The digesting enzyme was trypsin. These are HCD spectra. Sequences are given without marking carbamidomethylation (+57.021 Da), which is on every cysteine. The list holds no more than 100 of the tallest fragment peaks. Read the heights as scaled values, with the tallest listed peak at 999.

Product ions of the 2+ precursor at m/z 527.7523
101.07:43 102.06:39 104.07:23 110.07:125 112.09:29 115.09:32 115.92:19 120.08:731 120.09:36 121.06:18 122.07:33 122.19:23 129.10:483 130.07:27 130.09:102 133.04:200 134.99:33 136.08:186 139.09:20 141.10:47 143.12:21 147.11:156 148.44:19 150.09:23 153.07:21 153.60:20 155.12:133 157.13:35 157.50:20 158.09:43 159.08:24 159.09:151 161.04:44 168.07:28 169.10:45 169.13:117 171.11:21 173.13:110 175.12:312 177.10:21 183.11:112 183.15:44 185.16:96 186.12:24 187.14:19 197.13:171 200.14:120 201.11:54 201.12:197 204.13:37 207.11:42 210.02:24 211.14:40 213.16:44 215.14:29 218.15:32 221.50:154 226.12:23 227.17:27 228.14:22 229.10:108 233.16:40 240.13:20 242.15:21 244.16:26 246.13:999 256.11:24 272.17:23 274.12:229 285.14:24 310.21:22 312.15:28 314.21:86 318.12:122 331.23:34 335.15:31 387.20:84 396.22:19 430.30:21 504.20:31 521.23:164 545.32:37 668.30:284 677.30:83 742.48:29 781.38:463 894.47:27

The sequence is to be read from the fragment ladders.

The precursor has m/z 527.7523 and charge 2+, which gives a neutral mass of 1053.490 Da.

Beginning at water plus a proton (19.018), read the y ions from the C-terminus:
y1 175.12: +156.10 = R
y2 335.15: +160.03 = C(+57.02)
y3 521.23: +186.08 = W
y4 668.30: +147.07 = F
y5 781.38: +113.08 = L/I
y6 894.47: +113.09 = L/I
Spacing between the final y ion and MH+: 160.03 = C(+57.02)

b series | from N-terminus | start H+ (1.007):
b2 274.12: +273.11 = a gap, perhaps C(+57.02) + L/I, or S + W
b3 387.20: +113.08 = L/I

The matched peptide is CLLFWCR, calculated mass 1053.489 Da. These steps cannot tell L from I.

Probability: 0.99
Annotation:
112.09  imm(R-NH3)
120.08  imm(F)
133.04  a1+
158.09  y1-NH3+
159.09  imm(W)
175.12  y1+
227.17  internal LL
246.13  a2+
256.11  b2-H2O+
274.12  b2+
318.12  y2-NH3+
335.15  y2+
387.20  b3+
504.20  y3-NH3+
521.23  y3+
668.30  y4+
781.38  y5+
894.47  y6+